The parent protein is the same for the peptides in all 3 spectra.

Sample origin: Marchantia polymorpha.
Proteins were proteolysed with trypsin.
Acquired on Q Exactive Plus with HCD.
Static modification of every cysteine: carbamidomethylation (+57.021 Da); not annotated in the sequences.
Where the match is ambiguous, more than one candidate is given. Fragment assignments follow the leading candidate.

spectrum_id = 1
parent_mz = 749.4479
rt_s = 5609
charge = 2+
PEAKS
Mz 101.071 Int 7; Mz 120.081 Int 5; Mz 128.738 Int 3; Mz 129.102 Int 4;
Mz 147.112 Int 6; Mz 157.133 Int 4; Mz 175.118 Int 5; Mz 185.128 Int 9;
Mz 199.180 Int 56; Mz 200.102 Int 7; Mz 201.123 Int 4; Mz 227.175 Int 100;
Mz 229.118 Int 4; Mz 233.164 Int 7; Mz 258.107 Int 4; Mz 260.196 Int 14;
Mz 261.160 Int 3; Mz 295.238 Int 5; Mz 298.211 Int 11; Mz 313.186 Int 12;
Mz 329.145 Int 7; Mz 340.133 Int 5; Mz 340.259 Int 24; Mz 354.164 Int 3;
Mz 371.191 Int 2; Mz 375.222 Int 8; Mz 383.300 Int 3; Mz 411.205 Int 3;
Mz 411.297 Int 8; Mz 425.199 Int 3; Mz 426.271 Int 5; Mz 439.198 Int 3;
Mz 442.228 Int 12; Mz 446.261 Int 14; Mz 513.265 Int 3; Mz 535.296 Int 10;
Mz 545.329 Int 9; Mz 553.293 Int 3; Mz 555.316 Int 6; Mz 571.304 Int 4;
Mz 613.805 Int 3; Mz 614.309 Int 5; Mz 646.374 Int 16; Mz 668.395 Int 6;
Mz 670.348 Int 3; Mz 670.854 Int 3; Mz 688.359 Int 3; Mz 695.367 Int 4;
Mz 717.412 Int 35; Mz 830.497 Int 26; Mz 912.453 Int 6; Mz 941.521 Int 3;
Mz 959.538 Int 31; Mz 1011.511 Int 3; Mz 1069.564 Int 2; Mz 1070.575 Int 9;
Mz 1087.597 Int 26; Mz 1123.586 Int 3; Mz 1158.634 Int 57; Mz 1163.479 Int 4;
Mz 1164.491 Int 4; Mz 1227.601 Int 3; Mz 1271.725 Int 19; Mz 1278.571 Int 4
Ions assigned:
mz,ion
147.112,y1 +K
260.196,y2 +L
375.222,y3 +D
446.261,y4 +A
545.329,y5 +V
646.374,y6 +T
717.412,y7 +A
830.497,y8 +I
959.538,y9 +E
1087.597,y10 +Q
1158.634,y11 +A
1271.725,y12 +I
227.175,b2 +LL
340.259,b3 +I
411.297,b4 +A
668.395,b6 +QE
129.102,y1-H2O
941.521,y9-H2O
1070.575,y10-NH3
535.296,y10-H2O^2
571.304,y11-NH3^2
199.180,a2
383.300,a4
157.133,int IA-CO
185.128,int IA
200.102,int AQ
201.123,int TV
229.118,int DL
258.107,int QE
298.211,int LIA
313.186,int IAQ
329.145,int AQE
371.191,int QEI
426.271,int LIAQ
442.228,int IAQE
101.071,imm(Q)
Ranked matches:
  LLIAQEIATVADLK	almost certain, 99%

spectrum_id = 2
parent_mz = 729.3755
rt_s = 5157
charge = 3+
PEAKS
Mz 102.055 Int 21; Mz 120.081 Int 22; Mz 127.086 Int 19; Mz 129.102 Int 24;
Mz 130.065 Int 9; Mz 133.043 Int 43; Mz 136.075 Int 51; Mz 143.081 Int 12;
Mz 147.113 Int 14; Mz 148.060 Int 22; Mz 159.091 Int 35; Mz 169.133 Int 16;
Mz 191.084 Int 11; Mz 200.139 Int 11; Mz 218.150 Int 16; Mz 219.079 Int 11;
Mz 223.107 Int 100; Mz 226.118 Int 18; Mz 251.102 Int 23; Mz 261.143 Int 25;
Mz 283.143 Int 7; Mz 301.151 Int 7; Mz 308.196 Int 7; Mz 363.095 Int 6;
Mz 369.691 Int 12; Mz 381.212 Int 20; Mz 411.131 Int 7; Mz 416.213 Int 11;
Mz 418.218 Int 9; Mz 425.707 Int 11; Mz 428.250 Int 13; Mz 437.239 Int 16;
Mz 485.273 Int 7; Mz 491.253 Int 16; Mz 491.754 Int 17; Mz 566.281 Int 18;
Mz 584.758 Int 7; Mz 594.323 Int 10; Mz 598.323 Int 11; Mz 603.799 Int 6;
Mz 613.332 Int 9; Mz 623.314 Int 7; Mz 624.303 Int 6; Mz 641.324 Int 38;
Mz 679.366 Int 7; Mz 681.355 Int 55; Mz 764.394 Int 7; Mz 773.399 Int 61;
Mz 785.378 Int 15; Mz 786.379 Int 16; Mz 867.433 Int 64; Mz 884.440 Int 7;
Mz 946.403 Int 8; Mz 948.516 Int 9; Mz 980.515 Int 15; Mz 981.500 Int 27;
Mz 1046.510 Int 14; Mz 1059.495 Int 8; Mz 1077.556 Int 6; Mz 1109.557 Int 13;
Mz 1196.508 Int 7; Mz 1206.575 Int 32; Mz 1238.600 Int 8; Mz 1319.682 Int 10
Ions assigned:
mz,ion
147.113,y1 +K
218.150,y2 +A
381.212,y3 +Y
594.323,y5 +NV
681.355,y6 +S
867.433,y7 +W
980.515,y8 +L
1109.557,y9 +E
1238.600,y10 +E
773.399,y13^2 +PPL
200.139,b2 +AK
416.213,b4 +ES
641.324,b6 +PQ
369.691,b7^2 +P
418.218,b8^2 +P
948.516,b9 +L
1077.556,b10 +E
603.799,b11^2 +E
1319.682,b12 +L
129.102,y1-H2O
425.707,y7-NH3^2
764.394,y13-H2O^2
623.314,b6-H2O
624.303,b6-NH3
226.118,int PQ
301.151,int SNV
308.196,int PPL
437.239,int PPLE
566.281,int PPLEE
679.366,int PPLEEL
102.055,imm(E)
136.075,imm(Y)
159.091,imm(W)
Ranked matches:
  AKESPQPPLEELWSNVYAK	almost certain, 99%
Likely also present: SMATWSVFYEPVGDQGPPSK/3 at m/z 728.34, with b2 219.079, y4 428.250, y5 485.273, y6 613.332, y8 785.378, y9 884.440, y10 981.500

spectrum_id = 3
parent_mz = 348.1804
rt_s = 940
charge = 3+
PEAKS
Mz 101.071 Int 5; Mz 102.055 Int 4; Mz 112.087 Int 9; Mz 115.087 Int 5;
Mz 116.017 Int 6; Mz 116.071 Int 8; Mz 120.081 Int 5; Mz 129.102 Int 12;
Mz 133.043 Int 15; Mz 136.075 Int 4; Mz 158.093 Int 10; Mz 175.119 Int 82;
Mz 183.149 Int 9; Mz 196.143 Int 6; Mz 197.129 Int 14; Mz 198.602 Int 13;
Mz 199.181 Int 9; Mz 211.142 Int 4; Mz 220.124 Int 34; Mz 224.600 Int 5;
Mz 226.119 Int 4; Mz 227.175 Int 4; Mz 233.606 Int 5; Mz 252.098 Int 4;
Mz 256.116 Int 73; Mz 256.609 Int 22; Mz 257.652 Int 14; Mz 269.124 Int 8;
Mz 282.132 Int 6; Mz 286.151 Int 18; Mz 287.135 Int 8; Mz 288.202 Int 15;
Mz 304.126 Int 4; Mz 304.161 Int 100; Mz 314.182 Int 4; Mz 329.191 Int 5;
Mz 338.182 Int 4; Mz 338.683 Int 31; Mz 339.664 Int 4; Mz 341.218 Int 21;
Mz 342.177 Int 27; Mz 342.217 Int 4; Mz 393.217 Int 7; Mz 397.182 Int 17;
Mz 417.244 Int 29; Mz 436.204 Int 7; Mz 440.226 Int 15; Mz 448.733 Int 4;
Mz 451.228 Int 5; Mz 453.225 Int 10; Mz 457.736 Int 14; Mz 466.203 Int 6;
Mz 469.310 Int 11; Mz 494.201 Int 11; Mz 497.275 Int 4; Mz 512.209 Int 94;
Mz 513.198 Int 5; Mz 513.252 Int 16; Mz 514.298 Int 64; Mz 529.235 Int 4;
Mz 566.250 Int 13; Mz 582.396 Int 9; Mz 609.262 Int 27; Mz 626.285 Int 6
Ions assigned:
mz,ion
175.119,y1 +R
304.161,y2 +E
417.244,y3 +I
514.298,y4 +P
257.652,y4^2
393.217,y6^2 +RD
457.736,y7^2 +E
529.235,b4
626.285,b5 +P
158.093,y1-NH3
286.151,y2-H2O
287.135,y2-NH3
497.275,y4-NH3
448.733,y7-H2O^2
397.182,b3-NH3
198.602,b3-H2O^2
512.209,b4-NH3
256.116,b4-H2O^2
256.609,b4-NH3^2
609.262,b5-NH3
101.071,a1
342.177,precursor-H2O^3
183.149,int PI-CO
211.142,int PI
102.055,imm(E)
112.087,imm(R-NH3)
Ranked matches:
  QERDPIER	almost certain, 99%

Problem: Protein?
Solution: Pyruvate dehydrogenase E1 component subunit alpha (AXG93_2556s1140, A0A176VEE8).

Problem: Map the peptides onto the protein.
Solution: QERDPIER (323-330), LLIAQEIATVADLK (334-347), AKESPQPPLEELWSNVYAK (364-382).

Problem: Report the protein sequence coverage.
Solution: 41 of its 428 residues (10%).